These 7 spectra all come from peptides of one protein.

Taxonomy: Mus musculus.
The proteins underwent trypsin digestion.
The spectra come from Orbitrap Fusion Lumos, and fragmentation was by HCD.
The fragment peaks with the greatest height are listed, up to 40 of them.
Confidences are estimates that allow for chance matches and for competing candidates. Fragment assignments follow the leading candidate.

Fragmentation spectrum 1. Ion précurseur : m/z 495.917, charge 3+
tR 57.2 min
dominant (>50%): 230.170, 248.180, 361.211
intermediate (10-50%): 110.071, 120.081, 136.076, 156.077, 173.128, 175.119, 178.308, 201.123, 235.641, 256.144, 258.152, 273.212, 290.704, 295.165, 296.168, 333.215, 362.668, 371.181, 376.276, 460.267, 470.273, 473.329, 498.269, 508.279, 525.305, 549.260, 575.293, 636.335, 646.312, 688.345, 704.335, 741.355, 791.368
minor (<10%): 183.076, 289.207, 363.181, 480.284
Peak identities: intact tag (230.170); b1+ (361.211); y5+ (646.312); b4++ (371.181); b2+ (498.269); y1+ (175.119); a1+ (333.215); b4+ (741.355); y4+ (549.260); imm H (110.071); a2+ (470.273); b4-NH3++ (362.668); y3+ (363.181)
Proposed sequence: [+229.1629]-MHQDVPWGMR (confidence 0.99)

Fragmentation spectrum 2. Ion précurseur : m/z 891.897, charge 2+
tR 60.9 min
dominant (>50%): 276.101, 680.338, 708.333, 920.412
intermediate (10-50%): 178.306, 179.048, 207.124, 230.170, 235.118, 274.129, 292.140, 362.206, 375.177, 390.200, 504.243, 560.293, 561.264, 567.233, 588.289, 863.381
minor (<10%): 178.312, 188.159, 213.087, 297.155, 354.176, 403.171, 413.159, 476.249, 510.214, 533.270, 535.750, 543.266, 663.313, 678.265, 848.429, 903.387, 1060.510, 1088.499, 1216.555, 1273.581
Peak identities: b6+ (920.412); b4+ (708.333); y2+ (276.101); a4+ (680.338); b3+ (561.264); intact tag (230.170); y8+ (863.381); int(PH-CO) (207.124); b1+ (390.200); y1+ (179.048); b2+ (504.243); int(PAQGPH) (588.289); int(GPH) (292.140); y5+ (567.233); int(PH) (235.118); a1+ (362.206); int(PD) (213.087); b6-NH3+ (903.387); b8+ (1088.499); int(PAQ) (297.155); y6-NH3+ (678.265); b9+ (1216.555); a3+ (533.270); y3+ (413.159); a2+ (476.249); int(PAQG) (354.176); y4+ (510.214); a8+ (1060.510); b10+ (1273.581)
Proposed sequence: [+229.1629]-C[+57.0215]NGFPDPAQGPHPC[+57.0215] (confidence 0.99)

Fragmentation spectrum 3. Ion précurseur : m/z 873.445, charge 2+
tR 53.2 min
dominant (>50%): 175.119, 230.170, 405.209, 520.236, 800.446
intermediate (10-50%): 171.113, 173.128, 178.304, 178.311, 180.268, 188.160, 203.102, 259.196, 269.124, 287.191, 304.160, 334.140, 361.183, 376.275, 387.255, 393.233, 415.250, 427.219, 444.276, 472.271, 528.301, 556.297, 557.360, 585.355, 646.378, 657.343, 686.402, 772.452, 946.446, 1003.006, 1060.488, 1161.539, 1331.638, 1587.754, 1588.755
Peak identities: y3+ (405.209); b6+ (800.446); intact tag (230.170); y4+ (520.236); y1+ (175.119); b4+ (585.355); b5+ (686.402); b3+ (472.271); b2+ (415.250); a4+ (557.360); y8+ (946.446); y10+ (1161.539); a2+ (387.255); a6+ (772.452); b1+ (287.191); int(PTLD) (427.219); a3+ (444.276); y12+ (1331.638); y2+ (304.160); a1+ (259.196); y9+ (1060.488); int(GL) (171.113)
Proposed sequence: [+229.1629]-GQGLTNPTLDDTER (confidence 0.99)

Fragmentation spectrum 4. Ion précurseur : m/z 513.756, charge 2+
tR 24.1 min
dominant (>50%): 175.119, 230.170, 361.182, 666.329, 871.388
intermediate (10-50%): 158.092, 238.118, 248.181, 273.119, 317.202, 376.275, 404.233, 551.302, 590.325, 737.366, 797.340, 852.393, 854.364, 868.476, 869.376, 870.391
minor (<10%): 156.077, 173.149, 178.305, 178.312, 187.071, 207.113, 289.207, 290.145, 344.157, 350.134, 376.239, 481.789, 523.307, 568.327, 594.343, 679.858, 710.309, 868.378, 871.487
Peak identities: b4+ (666.329); y1+ (175.119); y3+ (361.182); intact tag (230.170); b6+ (852.393); b2+ (404.233); y1-NH3+ (158.092); b3+ (551.302); y2-NH3+ (273.119); b1+ (317.202); b5+ (737.366); a3+ (523.307); y6+ (710.309); int(DA) (187.071); a2+ (376.239); int(SFD) (350.134); y2+ (290.145); a1+ (289.207); y3-NH3+ (344.157)
Proposed sequence: [+229.1629]-SSFDADR (confidence 0.99)

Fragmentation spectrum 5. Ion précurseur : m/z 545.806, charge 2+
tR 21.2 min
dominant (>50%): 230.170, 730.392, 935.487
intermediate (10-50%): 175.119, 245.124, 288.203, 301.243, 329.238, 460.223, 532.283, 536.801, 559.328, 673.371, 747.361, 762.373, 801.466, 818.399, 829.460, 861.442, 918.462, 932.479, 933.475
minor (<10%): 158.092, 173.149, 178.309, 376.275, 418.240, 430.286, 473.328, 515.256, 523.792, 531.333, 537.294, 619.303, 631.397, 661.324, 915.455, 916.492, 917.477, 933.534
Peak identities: b5+ (730.392); intact tag (230.170); y7+ (762.373); y1+ (175.119); y5+ (532.283); prec-H2O++ (536.801); b3+ (559.328); b6+ (829.460); y2-NH3+ (245.124); b1+ (329.238); a1+ (301.243); a6+ (801.466); b4+ (673.371); prec-NH3++ (537.294); y1-NH3+ (158.092); y5-NH3+ (515.256); b2+ (430.286); y6+ (661.324); b7+ (916.492); y4+ (418.240); a3+ (531.333)
Proposed sequence: [+229.1629]-VTENGVSR (confidence 0.99)

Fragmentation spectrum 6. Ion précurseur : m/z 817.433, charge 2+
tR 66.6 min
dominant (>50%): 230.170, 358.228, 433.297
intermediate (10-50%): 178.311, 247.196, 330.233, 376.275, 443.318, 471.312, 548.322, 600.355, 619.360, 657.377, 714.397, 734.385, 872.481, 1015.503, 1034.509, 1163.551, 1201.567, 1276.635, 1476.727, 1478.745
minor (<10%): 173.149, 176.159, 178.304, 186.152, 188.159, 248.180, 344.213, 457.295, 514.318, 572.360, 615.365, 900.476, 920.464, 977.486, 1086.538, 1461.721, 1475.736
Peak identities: intact tag (230.170); y2+ (433.297); b1+ (358.228); y4+ (619.360); b7+ (1015.503); a1+ (330.233); b2+ (471.312); b3+ (600.355); b9+ (1201.567); y8+ (1034.509); y1+ (376.275); b5+ (714.397); y9+ (1163.551); y5+ (734.385); b4+ (657.377); y3+ (548.322); a6+ (872.481); y10+ (1276.635); a2+ (443.318); b6+ (900.476); a3+ (572.360); b8+ (1086.538); y6+ (920.464); y7+ (977.486)
Proposed sequence: [+229.1629]-QIEGGWDADGK[+229.1629] (confidence 0.99)

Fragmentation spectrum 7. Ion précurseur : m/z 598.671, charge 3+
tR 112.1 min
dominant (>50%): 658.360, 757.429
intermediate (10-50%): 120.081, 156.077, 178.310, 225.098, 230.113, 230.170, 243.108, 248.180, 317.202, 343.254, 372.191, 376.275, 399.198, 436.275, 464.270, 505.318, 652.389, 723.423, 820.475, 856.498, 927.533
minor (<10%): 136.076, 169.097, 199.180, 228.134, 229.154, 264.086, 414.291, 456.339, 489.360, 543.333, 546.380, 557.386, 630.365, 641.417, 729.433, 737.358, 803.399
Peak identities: b4+ (658.360); b5+ (757.429); intact tag (230.170); y2+ (243.108); y1+ (156.077); b6+ (856.498); b7+ (927.533); y2-H2O+ (225.098); b1+ (343.254); y4+ (399.198); a5+ (729.433); b3+ (543.333); int(NL) (228.134); b2+ (414.291); y7-NH3+ (737.358); a4+ (630.365)
Proposed sequence: [+229.1629]-IAEDVVALQNLGVSH (confidence 0.99)

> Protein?
Lactase/phlorizin hydrolase (Lct, F8VPT3).